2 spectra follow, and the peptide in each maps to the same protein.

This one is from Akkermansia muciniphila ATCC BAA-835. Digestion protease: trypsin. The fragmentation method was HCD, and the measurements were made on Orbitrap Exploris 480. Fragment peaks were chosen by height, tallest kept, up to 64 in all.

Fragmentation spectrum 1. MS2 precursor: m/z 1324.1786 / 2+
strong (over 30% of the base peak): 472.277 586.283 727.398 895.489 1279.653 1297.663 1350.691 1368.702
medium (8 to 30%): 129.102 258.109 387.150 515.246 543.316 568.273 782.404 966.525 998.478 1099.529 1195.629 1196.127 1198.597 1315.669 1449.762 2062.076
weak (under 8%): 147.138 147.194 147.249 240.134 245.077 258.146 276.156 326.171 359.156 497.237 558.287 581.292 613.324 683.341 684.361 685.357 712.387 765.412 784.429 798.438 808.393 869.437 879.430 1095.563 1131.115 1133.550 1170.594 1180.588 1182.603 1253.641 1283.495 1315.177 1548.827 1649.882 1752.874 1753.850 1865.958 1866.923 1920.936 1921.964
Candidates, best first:
1) AADEKAPVSETVVAPSEAPAPSAPVEK	very high, 99%
Peak identities: 129.102 y1-H2O+, 240.134 internal APA, 245.077 internal DE, 258.109 b3+, 258.146 y2-H2O+, 276.156 y2+, 326.171 internal PVE, 359.156 a4+, 387.150 b4+, 472.277 y4+, 497.237 b5-H2O+, 515.246 b5+, 543.316 y5+, 558.287 a6+, 568.273 b6-H2O+, 581.292 internal PSAPVE, 586.283 b6+, 613.324 y6-NH3+, 683.341 b7+, 727.398 y7+, 782.404 b8+, 798.438 y8+, 869.437 b9+, 895.489 y9+, 966.525 y10+, 998.478 b10+, 1095.563 y11+, 1099.529 b11+, 1131.115 y23++, 1170.594 a12+, 1180.588 b12-H2O+, 1182.603 y12+, 1195.629 y24++, 1196.127 y24++ isotope, 1198.597 b12+, 1279.653 y13+, 1297.663 b13+, 1315.177 precursor-H2O++, 1315.669 precursor-NH3++, 1350.691 y14+, 1368.702 b14+, 1449.762 y15+, 1548.827 y16+, 1649.882 y17+, 1752.874 b18+, 1865.958 y19+, 2062.076 y21+

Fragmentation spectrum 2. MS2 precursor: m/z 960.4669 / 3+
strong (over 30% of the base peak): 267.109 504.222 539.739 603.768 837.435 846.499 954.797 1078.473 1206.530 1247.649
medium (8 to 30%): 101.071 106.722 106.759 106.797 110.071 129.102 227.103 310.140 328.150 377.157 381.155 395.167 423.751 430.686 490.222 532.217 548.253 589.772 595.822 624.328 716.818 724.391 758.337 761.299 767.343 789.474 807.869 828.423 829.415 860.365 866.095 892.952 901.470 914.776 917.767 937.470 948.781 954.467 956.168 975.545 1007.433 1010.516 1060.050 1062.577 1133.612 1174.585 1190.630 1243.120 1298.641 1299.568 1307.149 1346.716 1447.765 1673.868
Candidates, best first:
1) HEQHGGDVFAQPETVGGASEGPFNKRK	very high, 99%
Peak identities: 101.071 imm(Q), 110.071 imm(H), 129.102 y1-H2O+, 227.103 internal PE, 267.109 b2+, 310.140 internal PET-H2O, 328.150 internal PET, 377.157 b3-H2O+, 381.155 b7++, 395.167 b3+, 423.751 y7++, 430.686 b8++, 504.222 b9++, 539.739 b10++, 595.822 y11++, 603.768 b11++, 624.328 y12++, 716.818 b13++, 724.391 y14++, 758.337 b14-H2O++, 761.299 b7+, 767.343 b14++, 789.474 y6+, 807.869 b15-H2O++, 828.423 y16-H2O++, 837.435 y16++, 846.499 y7+, 860.365 b8+, 892.952 y17-NH3++, 901.470 y17++, 914.776 y26+++, 954.467 precursor-H2O+++, 954.797 precursor-NH3+++, 975.545 y8+, 1007.433 b9+, 1010.516 y19++, 1060.050 y20++, 1062.577 y9+, 1078.473 b10+, 1133.612 y10+, 1174.585 y23++, 1190.630 y11+, 1206.530 b11+, 1243.120 y24++, 1247.649 y12+, 1298.641 y25-NH3++, 1307.149 y25++, 1346.716 y13+, 1447.765 y14+, 1673.868 y16+

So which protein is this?
Uncharacterized protein (Amuc_1129, B2UR70).

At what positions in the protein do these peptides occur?
AADEKAPVSETVVAPSEAPAPSAPVEK (79-105), HEQHGGDVFAQPETVGGASEGPFNKRK (140-166).

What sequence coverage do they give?
54 of 273 residues, which is 20%.